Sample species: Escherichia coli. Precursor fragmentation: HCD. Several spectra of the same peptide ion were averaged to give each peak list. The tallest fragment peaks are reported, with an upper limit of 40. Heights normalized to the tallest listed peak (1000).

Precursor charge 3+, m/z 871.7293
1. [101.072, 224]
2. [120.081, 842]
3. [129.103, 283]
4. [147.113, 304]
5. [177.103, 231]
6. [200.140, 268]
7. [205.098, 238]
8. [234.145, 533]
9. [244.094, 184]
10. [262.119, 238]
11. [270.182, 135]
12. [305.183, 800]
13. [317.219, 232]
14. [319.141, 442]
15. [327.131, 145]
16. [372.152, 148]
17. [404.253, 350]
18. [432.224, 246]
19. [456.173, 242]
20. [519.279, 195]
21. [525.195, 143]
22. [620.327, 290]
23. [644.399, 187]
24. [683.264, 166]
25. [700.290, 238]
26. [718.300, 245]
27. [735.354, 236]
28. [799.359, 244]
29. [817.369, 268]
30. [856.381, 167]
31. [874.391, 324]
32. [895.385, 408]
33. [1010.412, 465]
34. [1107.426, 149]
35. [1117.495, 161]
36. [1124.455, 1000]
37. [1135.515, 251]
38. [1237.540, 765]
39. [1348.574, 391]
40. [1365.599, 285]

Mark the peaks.
101.072  a1
120.081  F immonium
129.103  y1-H2O
147.113  y1
177.103  GF-CO internal
205.098  GF internal
234.145  y2
244.094  b2
262.119  FN internal
305.183  y3
319.141  GFN internal
372.152  b4
404.253  y4
432.224  GFNI internal
456.173  b5-NH3
519.279  y5
620.327  y6
700.290  b8-H2O
718.300  b8
735.354  y7
799.359  b9-H2O
817.369  b9
856.381  b10-H2O
874.391  b10
895.385  y8
1010.412  y9
1107.426  y10-NH3
1117.495  b12-H2O
1124.455  y10
1135.515  b12
1237.540  y11
1348.574  y12-NH3
1365.599  y12

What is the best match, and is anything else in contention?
{"QDGATSSAVGFNIQLNDC[Carbamidomethyl]DTDVASK": 0.99}